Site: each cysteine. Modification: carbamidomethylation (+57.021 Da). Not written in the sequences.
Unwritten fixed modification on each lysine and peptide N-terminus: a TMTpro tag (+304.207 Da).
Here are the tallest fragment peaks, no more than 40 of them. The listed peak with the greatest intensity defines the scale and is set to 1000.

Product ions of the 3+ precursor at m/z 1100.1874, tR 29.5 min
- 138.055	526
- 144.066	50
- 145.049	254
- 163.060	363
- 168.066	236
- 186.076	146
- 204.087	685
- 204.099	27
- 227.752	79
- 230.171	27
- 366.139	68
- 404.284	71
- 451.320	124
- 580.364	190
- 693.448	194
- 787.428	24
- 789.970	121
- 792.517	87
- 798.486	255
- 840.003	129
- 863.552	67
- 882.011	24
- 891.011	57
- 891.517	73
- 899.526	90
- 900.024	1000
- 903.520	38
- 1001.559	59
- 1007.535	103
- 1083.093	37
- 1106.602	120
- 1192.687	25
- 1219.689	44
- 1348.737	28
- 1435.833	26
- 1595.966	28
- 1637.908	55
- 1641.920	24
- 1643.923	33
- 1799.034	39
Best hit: VN[+1702.5813]NTAVIEK
Reliability: 0.90
Other possibilities: none found
Modifications: an N-glycan of composition HexNAc2Hex8 on N2
Molecular formula: C122[13C]14H230N16[15N]4O71
Share of listed intensity explained: 70%
Bond coverage: 6 of 8
Taxon: Homo sapiens
Observed mass: 3297.540 Da
Order not shown by the fragments: N2-T4
Explained peaks: Y1++ at 900.024; HexNAc at 204.087; HexNAc fragment at 138.055; Y0++ at 798.486; HexNAc-2H2O at 168.066; y3+ at 693.448; y2+ at 580.364; HexNAc-H2O at 186.076; y1+ at 451.320; y4+ at 792.517; b1+ at 404.284; HexHexNAc at 366.139; y5+ at 863.552; Y2++ at 1001.559; HexNAc fragment at 144.066; Y1+ at 1799.034; b6+ at 903.520; Y0+ at 1595.966; y8+ at 1192.687; b5-NH3+ at 787.428

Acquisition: The biological material was derived from Homo sapiens. The sample: material: cells. Protease for the digest: trypsin. Fragmentation | HCD.